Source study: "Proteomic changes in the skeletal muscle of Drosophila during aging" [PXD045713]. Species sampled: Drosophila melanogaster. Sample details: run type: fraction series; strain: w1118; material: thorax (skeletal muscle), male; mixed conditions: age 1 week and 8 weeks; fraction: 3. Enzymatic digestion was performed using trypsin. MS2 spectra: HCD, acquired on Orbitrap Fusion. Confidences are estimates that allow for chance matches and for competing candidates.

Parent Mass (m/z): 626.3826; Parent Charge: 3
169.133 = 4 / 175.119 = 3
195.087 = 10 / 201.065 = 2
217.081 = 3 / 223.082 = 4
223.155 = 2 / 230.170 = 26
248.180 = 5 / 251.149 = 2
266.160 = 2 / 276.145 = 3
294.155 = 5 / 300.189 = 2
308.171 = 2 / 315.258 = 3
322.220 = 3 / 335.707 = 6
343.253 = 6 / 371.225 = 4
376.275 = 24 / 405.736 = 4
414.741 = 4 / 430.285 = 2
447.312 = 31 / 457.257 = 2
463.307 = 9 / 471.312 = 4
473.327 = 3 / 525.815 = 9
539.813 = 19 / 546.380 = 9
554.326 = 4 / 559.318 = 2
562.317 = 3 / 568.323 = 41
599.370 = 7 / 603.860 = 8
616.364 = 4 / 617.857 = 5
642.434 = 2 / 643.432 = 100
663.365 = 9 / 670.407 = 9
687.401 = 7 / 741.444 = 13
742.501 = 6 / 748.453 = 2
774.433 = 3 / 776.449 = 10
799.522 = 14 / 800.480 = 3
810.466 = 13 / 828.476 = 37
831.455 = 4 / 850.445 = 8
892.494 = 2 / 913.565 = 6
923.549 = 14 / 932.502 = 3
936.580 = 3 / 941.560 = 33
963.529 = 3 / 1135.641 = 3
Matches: {"[TMT6plex]-IQQAASLHGVPVAK[TMT6plex]": "99%"}
Modifications: a TMT 6/10/11-plex tag on the N-terminus and a TMT 6/10/11-plex tag on K14; Formula: C79[13C]8H147N21[15N]2O22; Error: -2.2 ppm; Backbone bonds with an ion: 13 of 13; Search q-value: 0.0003; Species: Drosophila melanogaster; Order taken from the database: none
Peak labels:
| m/z | ion |
|---|---|
| 195.087 | int(HG) |
| 223.155 | int(LH-CO) |
| 230.170 | intact tag |
| 251.149 | int(LH) |
| 294.155 | int(HGV) |
| 308.171 | int(LHG) |
| 315.258 | a1 |
| 322.220 | y4^2 |
| 343.253 | b1 |
| 376.275 | y1 |
| 430.285 | y2-NH3 |
| 447.312 | y2 |
| 471.312 | b2 |
| 539.813 | b8^2 |
| 546.380 | y3 |
| 559.318 | b9-H2O^2 |
| 568.323 | b9^2 |
| 599.370 | b3 |
| 617.857 | b10^2 |
| 643.432 | y4 |
| 670.407 | b4 |
| 741.444 | b5 |
| 742.501 | y5 |
| 799.522 | y6 |
| 800.480 | a6 |
| 810.466 | b6-H2O |
| 828.476 | b6 |
| 913.565 | a7 |
| 923.549 | b7-H2O |
| 936.580 | y7 |
| 941.560 | b7 |
| 1135.641 | b9 |